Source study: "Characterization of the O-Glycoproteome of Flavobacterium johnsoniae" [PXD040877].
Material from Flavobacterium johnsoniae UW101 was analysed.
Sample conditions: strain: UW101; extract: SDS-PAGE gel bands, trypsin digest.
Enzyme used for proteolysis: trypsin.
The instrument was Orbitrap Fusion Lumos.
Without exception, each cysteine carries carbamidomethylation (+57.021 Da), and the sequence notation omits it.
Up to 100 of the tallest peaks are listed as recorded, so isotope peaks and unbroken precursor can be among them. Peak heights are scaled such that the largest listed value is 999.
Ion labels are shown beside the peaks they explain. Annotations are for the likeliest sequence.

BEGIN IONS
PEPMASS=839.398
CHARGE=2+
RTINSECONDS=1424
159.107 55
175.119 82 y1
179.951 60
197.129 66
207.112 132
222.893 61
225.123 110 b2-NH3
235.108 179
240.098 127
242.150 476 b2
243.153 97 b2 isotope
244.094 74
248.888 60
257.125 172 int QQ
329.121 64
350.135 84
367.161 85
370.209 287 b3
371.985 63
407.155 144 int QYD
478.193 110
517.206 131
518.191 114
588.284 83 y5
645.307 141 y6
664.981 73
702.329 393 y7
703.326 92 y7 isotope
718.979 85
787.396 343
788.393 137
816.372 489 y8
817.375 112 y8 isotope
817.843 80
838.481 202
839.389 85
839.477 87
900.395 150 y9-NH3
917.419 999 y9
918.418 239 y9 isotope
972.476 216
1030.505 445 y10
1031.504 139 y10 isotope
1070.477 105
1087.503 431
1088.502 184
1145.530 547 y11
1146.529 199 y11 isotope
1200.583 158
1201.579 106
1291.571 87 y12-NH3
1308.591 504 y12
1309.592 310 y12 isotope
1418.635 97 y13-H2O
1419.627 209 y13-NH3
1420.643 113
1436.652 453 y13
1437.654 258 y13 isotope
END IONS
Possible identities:
- IQQYDITNGGGNNQR [99%]
Modified residues: none
Elemental formula: C68H108N24O26
Theoretical neutral mass: 1676.7867 Da
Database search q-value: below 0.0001
Species: Flavobacterium johnsoniae
Order not fixed by the main ion series: I1-Q2, G11-Q14